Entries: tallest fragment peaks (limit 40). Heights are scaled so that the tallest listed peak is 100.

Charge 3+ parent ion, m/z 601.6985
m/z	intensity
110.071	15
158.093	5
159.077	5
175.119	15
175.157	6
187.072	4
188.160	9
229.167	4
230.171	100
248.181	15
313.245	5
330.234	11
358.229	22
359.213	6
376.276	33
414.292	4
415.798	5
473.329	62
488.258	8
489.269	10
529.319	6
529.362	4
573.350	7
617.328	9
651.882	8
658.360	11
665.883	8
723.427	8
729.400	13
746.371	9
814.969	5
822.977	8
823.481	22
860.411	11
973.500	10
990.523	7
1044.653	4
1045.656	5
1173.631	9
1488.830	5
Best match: [+229.1629]-QMQENLK[+229.1629]PK[+229.1629] (near certain)
Elemental formula: C71[13C]12H142N17[15N]3O21S
Theoretical neutral mass: 1802.0693 Da
Share of listed intensity explained: 59%
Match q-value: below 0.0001
Protein: Protein-tyrosine kinase 2-beta (PTK2B, Q14289)
Species: Homo sapiens
Labelled peaks: 230.17 -> whole tag; 330.23 -> a1; 358.23 -> b1; 376.28 -> y1; 415.80 -> y3(2+); 473.33 -> y2; 489.27 -> b2; 529.36 -> y5(2+); 617.33 -> b3; 665.88 -> b7(2+); 723.43 -> y8(2+); 746.37 -> b4; 860.41 -> b5; 973.50 -> b6

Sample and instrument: Sample organism: Homo sapiens. Experimental condition: strain: HUDEP2; material: cells; mixed conditions: wild type and HBB knockout. Peptides were generated by digestion with trypsin. Instrument used: LTQ Orbitrap. Fragmentation used: HCD.